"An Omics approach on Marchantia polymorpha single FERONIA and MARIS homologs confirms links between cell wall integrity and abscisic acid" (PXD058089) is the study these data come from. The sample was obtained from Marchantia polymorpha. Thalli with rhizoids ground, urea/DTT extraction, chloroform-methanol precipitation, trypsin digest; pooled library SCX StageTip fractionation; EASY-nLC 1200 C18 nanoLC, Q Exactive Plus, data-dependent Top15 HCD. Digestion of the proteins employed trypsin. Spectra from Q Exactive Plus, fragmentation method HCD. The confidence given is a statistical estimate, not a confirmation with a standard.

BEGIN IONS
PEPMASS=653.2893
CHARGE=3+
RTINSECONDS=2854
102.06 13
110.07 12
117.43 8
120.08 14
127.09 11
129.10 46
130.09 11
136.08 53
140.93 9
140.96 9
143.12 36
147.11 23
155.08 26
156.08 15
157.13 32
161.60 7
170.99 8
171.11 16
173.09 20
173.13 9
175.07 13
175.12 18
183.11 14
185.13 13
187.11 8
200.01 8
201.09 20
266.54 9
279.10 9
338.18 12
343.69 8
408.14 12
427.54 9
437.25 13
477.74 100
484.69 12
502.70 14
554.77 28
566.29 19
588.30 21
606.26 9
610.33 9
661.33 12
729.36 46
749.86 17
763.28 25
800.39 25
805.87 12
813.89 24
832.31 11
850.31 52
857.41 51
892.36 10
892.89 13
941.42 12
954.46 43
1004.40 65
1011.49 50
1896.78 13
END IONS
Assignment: SSDDRSDSPGPGAYEVYR [0.99]
Formula: C81H120N24O33
Calculated mass: 1956.8450 Da
Backbone bonds with an ion: 12 of 17
Protein: Uncharacterized protein (AXG93_684s1270, A0A176W700)
Species: Marchantia polymorpha
Residues the ladder does not order: D3-D7
Assignments:
ion	m/z
y1	175.12
y2	338.18
y3	437.25
y4	566.29
y5	729.36
y6	800.39
y7	857.41
y8	954.46
y8++	477.74
y9	1011.49
y10++	554.77
b2	175.07
b7	763.28
b8	850.31
b10	1004.40
b10++	502.70
b17++	892.36
b8-H2O	832.31
b13-H2O++	606.26
PG-CO internal	127.09
PG internal	155.08
Imm-E	102.06
Imm-Y	136.08